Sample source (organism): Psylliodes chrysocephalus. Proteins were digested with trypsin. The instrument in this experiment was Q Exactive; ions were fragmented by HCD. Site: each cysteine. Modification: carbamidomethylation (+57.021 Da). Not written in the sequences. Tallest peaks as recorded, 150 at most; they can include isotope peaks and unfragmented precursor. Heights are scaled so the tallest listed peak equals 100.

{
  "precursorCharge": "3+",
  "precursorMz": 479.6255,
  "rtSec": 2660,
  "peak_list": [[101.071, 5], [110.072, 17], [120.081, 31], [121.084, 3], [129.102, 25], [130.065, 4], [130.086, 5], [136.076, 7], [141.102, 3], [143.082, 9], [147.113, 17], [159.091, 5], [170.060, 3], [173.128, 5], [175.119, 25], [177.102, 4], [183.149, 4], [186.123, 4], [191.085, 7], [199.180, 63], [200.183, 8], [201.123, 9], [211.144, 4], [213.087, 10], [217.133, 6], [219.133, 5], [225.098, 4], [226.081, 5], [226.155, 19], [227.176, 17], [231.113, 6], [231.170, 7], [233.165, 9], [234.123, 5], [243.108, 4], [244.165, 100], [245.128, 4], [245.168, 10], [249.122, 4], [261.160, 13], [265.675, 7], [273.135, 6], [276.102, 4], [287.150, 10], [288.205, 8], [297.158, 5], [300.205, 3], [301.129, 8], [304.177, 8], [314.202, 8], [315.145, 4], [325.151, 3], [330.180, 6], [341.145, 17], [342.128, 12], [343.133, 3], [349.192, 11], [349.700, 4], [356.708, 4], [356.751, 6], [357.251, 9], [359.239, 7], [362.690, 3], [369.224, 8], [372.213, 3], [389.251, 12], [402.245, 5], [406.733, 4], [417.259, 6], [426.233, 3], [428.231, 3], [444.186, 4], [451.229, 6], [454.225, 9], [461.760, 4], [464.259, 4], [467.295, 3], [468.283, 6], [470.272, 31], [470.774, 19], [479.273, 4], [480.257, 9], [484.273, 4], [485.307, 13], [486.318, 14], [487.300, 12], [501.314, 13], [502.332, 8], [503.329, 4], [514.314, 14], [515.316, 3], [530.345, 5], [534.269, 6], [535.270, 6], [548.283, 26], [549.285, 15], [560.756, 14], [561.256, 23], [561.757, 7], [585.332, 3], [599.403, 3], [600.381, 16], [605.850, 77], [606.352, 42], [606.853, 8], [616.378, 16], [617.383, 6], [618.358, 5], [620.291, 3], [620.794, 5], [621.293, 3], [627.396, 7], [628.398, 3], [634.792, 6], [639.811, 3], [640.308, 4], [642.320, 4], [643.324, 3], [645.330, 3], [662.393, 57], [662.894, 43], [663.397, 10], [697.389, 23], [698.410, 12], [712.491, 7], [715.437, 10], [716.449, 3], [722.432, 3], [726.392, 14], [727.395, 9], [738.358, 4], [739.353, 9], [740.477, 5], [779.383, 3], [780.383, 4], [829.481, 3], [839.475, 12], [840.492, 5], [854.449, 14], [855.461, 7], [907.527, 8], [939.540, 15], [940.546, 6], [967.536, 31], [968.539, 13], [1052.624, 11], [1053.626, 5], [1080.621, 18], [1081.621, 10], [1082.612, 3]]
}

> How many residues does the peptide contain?
Residues: 12.

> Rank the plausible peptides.
#1 ILFRPIPDQLPK (prob. 99%)

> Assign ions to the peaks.
imm Q: 101.07
imm F: 120.08
imm F isotope: 121.08
y(1)-H2O: 129.10
y(1)-NH3: 130.09
y(1): 147.11
a(2): 199.18
a(2) isotope: 200.18
y(2)-H2O: 226.16
b(2): 227.18
y(2): 244.17
y(2) isotope: 245.17
b(4)(2+): 265.68
b(5)(2+): 314.20
internal PDQ: 341.15
y(3): 357.25
internal LFR: 417.26
y(4)-H2O: 467.30
y(4)-NH3: 468.28
y(4): 485.31
internal LFRP: 514.31
internal LFRP isotope: 515.32
b(4): 530.35
a(5): 599.40
y(10)(2+): 605.85
y(10)(2+) isotope: 606.35
y(10)(2+) 2nd isotope: 606.85
b(5): 627.40
b(5) isotope: 628.40
y(11)(2+): 662.39
y(11)(2+) isotope: 662.89
y(11)(2+) 2nd isotope: 663.40
y(6): 697.39
a(6): 712.49
b(6): 740.48
y(8): 907.53
a(9): 1052.62
a(9) isotope: 1053.63
b(9): 1080.62
b(9) isotope: 1081.62
Apparently also in the isolation window: WQEPSPDIQALR, 3+, precursor 480.58. Ions: y(1) 175.12, y(2) 288.21, b(2) 315.15, y(3) 359.24, b(3) 444.19, y(4) 487.30, y(5) 600.38